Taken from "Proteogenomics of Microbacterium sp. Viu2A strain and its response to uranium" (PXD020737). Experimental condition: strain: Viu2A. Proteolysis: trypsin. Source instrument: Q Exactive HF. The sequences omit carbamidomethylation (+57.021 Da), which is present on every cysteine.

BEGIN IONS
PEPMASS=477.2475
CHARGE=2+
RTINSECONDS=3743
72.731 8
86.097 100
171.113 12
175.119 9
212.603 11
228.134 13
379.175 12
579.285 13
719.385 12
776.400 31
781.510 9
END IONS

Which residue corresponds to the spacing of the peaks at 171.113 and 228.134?
The residue mass of glycine (G) is 57.021, which matches the gap of 57.021.

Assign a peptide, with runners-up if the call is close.
IGGFSLGM[Oxidation]R (secure, 99%)

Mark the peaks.
175.119 y1
379.175 y3
171.113 b2
228.134 b3
719.385 y7-CH4SO
776.400 y8-CH4SO
86.097 Imm-L/I

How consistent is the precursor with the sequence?
That is an error of +0.4 ppm, since the calculated m/z is 477.2473.

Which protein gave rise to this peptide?
ABC transporter domain-containing protein (MLI01_23420, A0A4Y4BBI9, Microbacterium maritypicum), residues 130 to 138; it is shared, with other genes numbering 3.

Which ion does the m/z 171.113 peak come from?
mz=171.113; ion=b2; description=the first 2 residues (IG), charge 1+